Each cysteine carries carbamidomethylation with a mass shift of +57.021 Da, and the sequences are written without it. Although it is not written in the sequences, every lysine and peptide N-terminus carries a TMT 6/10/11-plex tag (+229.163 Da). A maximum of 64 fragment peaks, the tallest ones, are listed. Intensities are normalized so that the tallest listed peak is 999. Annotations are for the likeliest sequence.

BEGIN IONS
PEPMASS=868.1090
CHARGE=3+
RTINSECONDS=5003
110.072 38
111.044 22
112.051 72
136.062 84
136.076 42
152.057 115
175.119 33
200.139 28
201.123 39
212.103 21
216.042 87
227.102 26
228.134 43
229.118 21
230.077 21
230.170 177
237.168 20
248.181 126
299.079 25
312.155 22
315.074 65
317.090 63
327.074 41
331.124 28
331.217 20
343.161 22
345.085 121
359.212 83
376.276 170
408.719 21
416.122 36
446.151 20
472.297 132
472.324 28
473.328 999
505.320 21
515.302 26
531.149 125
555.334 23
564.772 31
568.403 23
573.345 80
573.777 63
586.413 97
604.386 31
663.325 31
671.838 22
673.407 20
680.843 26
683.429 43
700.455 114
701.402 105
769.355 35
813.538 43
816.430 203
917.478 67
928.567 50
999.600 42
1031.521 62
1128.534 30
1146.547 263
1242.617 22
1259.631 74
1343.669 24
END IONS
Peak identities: 376.276 (y1+) | 473.328 (y2+) | 237.168 (y2++) | 586.413 (y3+) | 700.455 (y4+) | 813.538 (y5+) | 928.567 (y6+) | 999.600 (y7+) | 1343.669 (y9+) | 359.212 (b1+) | 472.297 (b2+) | 573.345 (b3+) | 701.402 (b4+) | 816.430 (b5+) | 917.478 (b6+) | 1031.521 (b7+) | 1146.547 (b8+) | 1259.631 (b9+) | 568.403 (y3-H2O+) | 683.429 (y4-NH3+) | 555.334 (b3-H2O+) | 1128.534 (b8-H2O+) | 331.217 (a1+) | 673.407 (a4+) | 200.139 (internal LN-CO) | 201.123 (internal DI-CO) | 228.134 (internal LN) | 229.118 (internal DI) | 230.077 (internal ND) | 315.074 (internal Y(ph)A) | 317.090 (internal TY(ph)-CO) | 327.074 (internal TY(ph)-H2O) | 331.124 (internal DTN) | 343.161 (internal NDI) | 345.085 (internal TY(ph)) | 416.122 (internal TY(ph)A) | 446.151 (internal DTND) | 531.149 (internal TY(ph)AD) | 136.076 (immonium Y) | 216.042 (immonium Y(ph)) | 230.170 (whole tag)
Proposed peptide: EITQDTNDITY(ph)ADLNLPK, 95%
PTMs: phosphorylation on Y11; Chemical formula: C105[13C]8H183N24[15N]2O41P; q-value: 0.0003; Protein match: Tyrosine-protein phosphatase non-receptor type substrate 1 (SIRPA, P78324); Species: Homo sapiens

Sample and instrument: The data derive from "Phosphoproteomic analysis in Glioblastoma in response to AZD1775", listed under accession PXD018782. Origin (species): Homo sapiens. Recorded for this sample: strain: patient-derived xenograft line GBM84; material: glioblastoma xenograft tumour tissue; health: glioblastoma; method: TMT6plex labelling. Digestion of the proteins employed trypsin. Peptides were fragmented with HCD.